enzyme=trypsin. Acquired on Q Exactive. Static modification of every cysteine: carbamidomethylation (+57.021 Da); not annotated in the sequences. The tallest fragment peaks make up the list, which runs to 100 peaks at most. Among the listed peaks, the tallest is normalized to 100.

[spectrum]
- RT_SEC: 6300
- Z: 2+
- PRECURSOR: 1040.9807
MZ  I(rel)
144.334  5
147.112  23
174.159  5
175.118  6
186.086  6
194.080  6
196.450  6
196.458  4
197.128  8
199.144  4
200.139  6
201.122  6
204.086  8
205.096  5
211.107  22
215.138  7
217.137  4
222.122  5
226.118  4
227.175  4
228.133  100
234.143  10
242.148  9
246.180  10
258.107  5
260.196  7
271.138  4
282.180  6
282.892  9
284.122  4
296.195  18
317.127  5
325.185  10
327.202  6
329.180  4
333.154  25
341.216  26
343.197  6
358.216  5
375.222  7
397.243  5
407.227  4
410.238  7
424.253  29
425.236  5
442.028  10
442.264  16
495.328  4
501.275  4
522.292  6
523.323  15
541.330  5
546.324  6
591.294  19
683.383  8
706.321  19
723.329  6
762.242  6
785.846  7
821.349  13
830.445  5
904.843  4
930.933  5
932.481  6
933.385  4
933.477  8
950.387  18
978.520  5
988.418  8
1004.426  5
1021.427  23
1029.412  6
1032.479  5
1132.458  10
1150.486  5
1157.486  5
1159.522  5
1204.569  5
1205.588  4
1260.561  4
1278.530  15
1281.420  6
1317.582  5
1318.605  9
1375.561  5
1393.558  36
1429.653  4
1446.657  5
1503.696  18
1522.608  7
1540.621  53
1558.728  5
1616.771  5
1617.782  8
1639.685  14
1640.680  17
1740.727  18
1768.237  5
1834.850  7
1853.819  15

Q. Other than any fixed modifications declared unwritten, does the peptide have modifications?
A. None.

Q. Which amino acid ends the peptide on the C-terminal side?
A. Lysine (K).

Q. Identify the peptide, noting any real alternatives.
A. VQLTVFDEQAEDDSEDLK 99%

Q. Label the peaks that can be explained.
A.
  228.133 b_2
  1540.621 y_13
  1393.558 y_12
  424.253 b_4-H2O
  341.216 b_3
  147.112 y_1
  1021.427 y_9
  211.107 b_2-NH3
  706.321 y_6
  591.294 y_5
  950.387 y_8
  1740.727 y_15
  1640.680 y_14 M+1
  442.264 b_4
  1278.530 y_11
  523.323 b_5-H2O
  1853.819 y_16
  1639.685 y_14
  821.349 y_7
  1132.458 y_10-NH3
  325.185 int. QLT-H2O
  242.148 int. QL
  197.128 int. LT-H2O
  375.222 y_3
  215.138 int. LT
  260.196 y_2
  1522.608 y_13-H2O
  200.139 a_2
  343.197 int. QLT
  201.122 int. TV
  258.107 int. EQ
  425.236 b_4-NH3
  541.330 b_5

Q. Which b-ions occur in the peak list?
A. b2, b3, b4 and b5.

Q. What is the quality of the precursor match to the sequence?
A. Computed m/z 1040.9815, giving -0.8 ppm error.

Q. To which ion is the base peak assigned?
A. Ion: b_2. m/z: 228.133. Corresponds to the first 2 residues (VQ), charge 1+.